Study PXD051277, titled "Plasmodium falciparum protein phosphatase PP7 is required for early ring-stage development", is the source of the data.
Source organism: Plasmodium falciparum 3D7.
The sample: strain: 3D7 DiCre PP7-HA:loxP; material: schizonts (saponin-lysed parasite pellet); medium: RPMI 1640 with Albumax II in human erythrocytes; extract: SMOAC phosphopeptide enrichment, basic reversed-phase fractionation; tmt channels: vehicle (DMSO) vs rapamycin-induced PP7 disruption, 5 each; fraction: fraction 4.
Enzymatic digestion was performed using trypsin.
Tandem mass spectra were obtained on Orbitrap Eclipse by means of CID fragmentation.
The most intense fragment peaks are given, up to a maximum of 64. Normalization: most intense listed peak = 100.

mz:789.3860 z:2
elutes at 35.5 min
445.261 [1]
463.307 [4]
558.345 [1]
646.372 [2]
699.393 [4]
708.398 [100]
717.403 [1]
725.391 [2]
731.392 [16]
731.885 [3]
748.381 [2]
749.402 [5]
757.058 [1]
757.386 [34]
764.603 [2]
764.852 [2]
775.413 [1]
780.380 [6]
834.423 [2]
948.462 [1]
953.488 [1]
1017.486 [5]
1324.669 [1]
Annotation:
y2 +SK[TMT6plex] 463.307
b2 +[TMT6plex]-SQ 445.261
b3 +L 558.345
b5 +M[Oxidation]E 834.423
b6 +N 948.462
y4-H3PO4 646.372
y5-H3PO4 775.413
b7-H3PO4 1017.486
prec-CH4SO++ 757.386
prec-H2O++ 780.380
Proposed sequence: [TMT6plex]-SQLM[Oxidation]ENS[Phospho]SK[TMT6plex] [very likely, 90%]
Mass error: +0.0 ppm; Intensity explained: 29%; Cleavages seen: 5 of 8; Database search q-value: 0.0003; Source protein: GYF domain-containing protein (PF3D7_0604500, C6KSP3); Residues: 2459-2467; Measured neutral mass: 1576.757 Da; Order not shown by the fragments: S1-Q2, M4-E5, S8-K9